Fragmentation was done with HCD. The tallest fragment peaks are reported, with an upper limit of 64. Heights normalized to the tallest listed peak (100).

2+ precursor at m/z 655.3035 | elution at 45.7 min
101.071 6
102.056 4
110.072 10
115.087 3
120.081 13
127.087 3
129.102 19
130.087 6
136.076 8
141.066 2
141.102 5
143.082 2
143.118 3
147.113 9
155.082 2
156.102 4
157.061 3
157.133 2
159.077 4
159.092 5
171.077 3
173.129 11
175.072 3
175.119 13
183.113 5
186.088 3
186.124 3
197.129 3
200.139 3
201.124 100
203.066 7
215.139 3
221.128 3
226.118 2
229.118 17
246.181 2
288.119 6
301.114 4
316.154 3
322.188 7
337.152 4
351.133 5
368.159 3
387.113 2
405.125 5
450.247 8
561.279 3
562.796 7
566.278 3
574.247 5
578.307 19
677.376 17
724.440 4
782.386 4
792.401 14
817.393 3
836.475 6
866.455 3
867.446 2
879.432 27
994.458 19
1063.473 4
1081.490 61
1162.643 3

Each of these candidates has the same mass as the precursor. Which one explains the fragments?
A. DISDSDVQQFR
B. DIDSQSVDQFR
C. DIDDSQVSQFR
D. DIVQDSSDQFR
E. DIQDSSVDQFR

Choice A (DISDSDVQQFR). Match counts for b and y ions: 11 for A, 6 for B, 5 for C, 5 for D and 5 for E.

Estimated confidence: very high, 99%
Peaks accounted for: 201.124 = a2+ | 1081.490 = y9+ | 879.432 = y7+ | 994.458 = y8+ | 578.307 = y4+ | 229.118 = b2+ | 677.376 = y5+ | 792.401 = y6+ | 175.119 = y1+ | 120.081 = imm. F | 450.247 = y3+ | 203.066 = int. SD | 322.188 = y2+ | 101.071 = imm. Q | 405.125 = int. SDSD | 1063.473 = y9-H2O+ | 316.154 = b3+ | 175.072 = int. SD-CO | 561.279 = y4-NH3+